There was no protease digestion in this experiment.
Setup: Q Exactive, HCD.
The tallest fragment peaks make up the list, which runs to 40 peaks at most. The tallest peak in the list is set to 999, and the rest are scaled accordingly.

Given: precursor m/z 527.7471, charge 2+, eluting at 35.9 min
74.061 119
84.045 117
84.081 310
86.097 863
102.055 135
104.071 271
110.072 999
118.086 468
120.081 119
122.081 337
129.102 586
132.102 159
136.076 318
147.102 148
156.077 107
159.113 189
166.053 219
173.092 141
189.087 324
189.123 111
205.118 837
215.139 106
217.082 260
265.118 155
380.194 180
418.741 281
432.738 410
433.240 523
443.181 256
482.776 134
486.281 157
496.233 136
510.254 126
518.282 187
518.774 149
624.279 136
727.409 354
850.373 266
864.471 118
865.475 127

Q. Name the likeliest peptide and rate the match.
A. IEHM(+15.99)PPESV
Match probability: 99%
Alternatives: none found

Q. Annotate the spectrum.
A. Imm-H (110.072), Imm-L/I (86.097), y2+ (205.118), y1+ (118.086), b7+ (850.373), b3+ (380.194), b5+ (624.279), Imm-E (102.055), y5-H2O+ (510.254), Imm-E-H2O (84.045), a2+ (215.139)

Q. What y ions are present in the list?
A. y1 and y2.